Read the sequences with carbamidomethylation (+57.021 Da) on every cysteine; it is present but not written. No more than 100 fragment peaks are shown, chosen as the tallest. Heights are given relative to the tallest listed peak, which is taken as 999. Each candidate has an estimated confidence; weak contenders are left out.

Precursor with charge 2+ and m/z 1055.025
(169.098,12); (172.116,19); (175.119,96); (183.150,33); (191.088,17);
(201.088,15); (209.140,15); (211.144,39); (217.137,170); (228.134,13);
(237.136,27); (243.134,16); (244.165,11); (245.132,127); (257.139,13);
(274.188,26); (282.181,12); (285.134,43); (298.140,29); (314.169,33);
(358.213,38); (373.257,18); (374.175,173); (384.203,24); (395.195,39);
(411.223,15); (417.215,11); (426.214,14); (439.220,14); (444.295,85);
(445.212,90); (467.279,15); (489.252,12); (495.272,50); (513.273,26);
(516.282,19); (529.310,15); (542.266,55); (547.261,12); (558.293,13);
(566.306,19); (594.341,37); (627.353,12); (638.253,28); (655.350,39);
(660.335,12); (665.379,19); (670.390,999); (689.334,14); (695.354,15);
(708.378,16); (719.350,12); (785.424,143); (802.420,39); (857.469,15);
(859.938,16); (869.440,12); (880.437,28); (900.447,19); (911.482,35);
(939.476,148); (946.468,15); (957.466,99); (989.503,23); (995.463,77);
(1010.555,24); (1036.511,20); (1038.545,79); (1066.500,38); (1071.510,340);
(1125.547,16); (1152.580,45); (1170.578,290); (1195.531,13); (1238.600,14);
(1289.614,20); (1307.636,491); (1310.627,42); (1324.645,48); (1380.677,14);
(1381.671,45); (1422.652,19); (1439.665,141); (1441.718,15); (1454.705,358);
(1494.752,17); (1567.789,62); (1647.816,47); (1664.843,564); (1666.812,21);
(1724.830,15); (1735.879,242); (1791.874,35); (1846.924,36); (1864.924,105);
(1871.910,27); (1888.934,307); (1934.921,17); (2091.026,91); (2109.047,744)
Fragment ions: [(175.119, "y1 +R"), (274.188, "y2 +V"), (373.257, "y3 +V"), (444.295, "y4 +A"), (670.390, "y6 +PE"), (785.424, "y7 +D"), (900.447, "y8 +D"), (957.466, "y9 +G"), (1071.510, "y10 +N"), (1170.578, "y11 +V"), (1307.636, "y12 +H"), (1454.705, "y13 +F"), (1567.789, "y14 +I"), (1664.843, "y15 +P"), (1735.879, "y16 +A"), (1864.924, "y17 +E"), (989.503, "y18²⁺ +I"), (245.132, "b2 +MI"), (374.175, "b3 +E"), (445.212, "b4 +A"), (542.266, "b5 +P"), (655.350, "b6 +I"), (802.420, "b7 +F"), (939.476, "b8 +H"), (1038.545, "b9 +V"), (1152.580, "b10 +N"), (1324.645, "b12 +GD"), (1439.665, "b13 +D"), (1934.921, "b18"), (719.350, "y13-NH3²⁺"), (1647.816, "y15-NH3"), (859.938, "y16-NH3²⁺"), (1846.924, "y17-H2O"), (217.137, "a2"), (417.215, "a4"), (627.353, "a6"), (911.482, "a8"), (1010.555, "a9"), (2109.047, "p"), (169.098, "int(AP)"), (183.150, "int(PI-CO)"), (201.088, "int(EA)"), (209.140, "int(HV-CO)"), (211.144, "int(PI)"), (237.136, "int(HV)"), (243.134, "int(IE)"), (257.139, "int(FH-CO)"), (282.181, "int(API)"), (285.134, "int(FH)"), (298.140, "int(EAP)"), (358.213, "int(PIF)"), (384.203, "int(FHV)"), (411.223, "int(IEAP)"), (495.272, "int(PIFH)"), (594.341, "int(PIFHV)")]
Candidate sequences:
1) MIEAPIFHVNGDDPEAVVR [confident, 99%]
Elemental formula: C93H145N25O29S
Monoisotopic mass: 2108.0361 Da
Matched intensity: 83%
Cleavages seen: 17 of 18
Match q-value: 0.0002
Protein's organism: Streptomyces rimosus
Measured neutral mass: 2108.035 Da

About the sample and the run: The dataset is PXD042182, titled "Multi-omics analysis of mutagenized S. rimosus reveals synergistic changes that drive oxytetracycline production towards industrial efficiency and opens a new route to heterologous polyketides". Sample: Streptomyces rimosus subsp. rimosus. Recorded for this sample: material: cells. Digestion protease: trypsin. The spectra were recorded on Q Exactive HF. Fragments with a clear isotope pattern were recalculated as singly charged ions.